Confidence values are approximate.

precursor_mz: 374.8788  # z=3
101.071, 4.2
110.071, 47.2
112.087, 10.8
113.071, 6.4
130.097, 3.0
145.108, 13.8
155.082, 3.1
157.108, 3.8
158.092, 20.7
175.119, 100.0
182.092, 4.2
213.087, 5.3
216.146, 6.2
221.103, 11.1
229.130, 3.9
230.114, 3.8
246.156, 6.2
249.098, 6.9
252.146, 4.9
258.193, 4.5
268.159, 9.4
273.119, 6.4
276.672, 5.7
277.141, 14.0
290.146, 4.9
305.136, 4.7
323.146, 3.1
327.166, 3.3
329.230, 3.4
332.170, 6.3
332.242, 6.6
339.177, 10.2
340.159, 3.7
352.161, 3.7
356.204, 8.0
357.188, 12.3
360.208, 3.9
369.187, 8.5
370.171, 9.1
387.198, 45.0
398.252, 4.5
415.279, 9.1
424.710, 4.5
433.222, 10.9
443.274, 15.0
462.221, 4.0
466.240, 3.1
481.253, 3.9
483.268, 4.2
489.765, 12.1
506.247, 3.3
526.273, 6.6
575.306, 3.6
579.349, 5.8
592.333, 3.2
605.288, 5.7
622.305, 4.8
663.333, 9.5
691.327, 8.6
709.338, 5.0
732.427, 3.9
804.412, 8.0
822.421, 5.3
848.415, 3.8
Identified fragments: 175.12 (y1); 290.15 (y2); 387.20 (y3); 433.22 (y7++); 258.19 (b1); 443.27 (b3); 157.11 (y1-H2O); 158.09 (y1-NH3); 273.12 (y2-NH3); 369.19 (y3-H2O); 370.17 (y3-NH3); 526.27 (y4-NH3); 663.33 (y5-NH3); 332.17 (y5-NH3++); 848.42 (y7-NH3); 424.71 (y7-NH3++); 360.21 (b5-NH3++); 415.28 (a3); 213.09 (int PD); 323.15 (int GQH); 506.25 (int HRPD); 101.07 (Q immonium); 110.07 (H immonium); 112.09 (R-NH3 immonium); 145.11 (tag ion)
Candidate sequences:
  [+144.1021]-IGQHRPDR (confidence 99%)
PTMs: an iTRAQ 4-plex tag on the N-terminus; Molecular formula: C44[13C]3H79N18[15N]O13; Monoisotopic mass: 1121.6176 Da; Precursor error: -2.7 ppm; Share of listed intensity explained: 61%; Backbone bonds with an ion: 5 of 7; Source protein: Acyl-CoA synthetase short-chain family member 3, mitochondrial (Acss3, Q14DH7); Organism: Mus musculus

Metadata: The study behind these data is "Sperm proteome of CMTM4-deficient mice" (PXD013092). Species of origin: Mus musculus. The sample was digested using trypsin. MS used: Q Exactive.